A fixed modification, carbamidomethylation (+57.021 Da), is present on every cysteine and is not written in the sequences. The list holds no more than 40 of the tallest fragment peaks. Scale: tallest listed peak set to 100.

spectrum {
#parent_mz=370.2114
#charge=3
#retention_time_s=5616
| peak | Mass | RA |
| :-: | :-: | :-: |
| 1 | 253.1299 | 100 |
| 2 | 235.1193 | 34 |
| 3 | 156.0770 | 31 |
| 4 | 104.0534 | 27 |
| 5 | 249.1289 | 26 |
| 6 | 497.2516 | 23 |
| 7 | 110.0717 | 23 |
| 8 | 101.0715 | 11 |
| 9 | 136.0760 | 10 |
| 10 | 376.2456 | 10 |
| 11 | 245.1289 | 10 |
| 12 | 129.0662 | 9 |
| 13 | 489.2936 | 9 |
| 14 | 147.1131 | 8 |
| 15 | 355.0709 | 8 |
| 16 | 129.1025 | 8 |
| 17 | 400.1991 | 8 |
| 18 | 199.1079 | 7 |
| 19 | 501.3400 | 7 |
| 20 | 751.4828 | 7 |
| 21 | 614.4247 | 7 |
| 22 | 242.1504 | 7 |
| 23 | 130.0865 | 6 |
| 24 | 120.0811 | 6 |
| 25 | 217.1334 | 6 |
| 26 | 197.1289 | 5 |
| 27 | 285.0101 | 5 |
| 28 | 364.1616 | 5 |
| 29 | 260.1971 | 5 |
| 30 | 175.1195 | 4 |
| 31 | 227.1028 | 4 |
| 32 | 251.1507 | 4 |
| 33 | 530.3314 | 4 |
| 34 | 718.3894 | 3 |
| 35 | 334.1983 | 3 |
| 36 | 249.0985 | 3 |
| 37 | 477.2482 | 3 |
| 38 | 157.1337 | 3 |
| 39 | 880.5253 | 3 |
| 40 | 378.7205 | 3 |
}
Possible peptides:
- MPEHLLQLK (prob. 0.99)
PTMs: none
Elemental formula: C50H85N13O13S
Mass error: +1.2 ppm
Share of listed intensity explained: 30%
Bond coverage: 7 of 8
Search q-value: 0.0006
From protein: UTP4 small subunit processome component (UTP4, A0A8V0XWI9)
Species: Gallus gallus
Order not fixed by the main ion series: L6-Q7
Peak annotations: Imm-Q = 101.07, Imm-M = 104.05, Imm-H = 110.07, y1-H2O = 129.10, y1-NH3 = 130.09, y1 = 147.11, y2 = 260.20, PEH internal = 364.16, y6 2+ = 376.25, PEHL internal = 477.25, y8 2+ = 489.29, y4 = 501.34, y5 = 614.42, PEHLLQ internal = 718.39, y6 = 751.48, y7 = 880.53

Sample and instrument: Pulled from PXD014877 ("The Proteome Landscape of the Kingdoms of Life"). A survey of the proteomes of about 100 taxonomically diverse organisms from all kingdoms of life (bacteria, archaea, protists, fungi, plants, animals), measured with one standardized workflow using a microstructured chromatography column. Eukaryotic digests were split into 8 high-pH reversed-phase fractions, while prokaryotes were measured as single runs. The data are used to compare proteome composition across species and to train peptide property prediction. The sample was digested using trypsin. Spectra were recorded on Q Exactive using HCD fragmentation.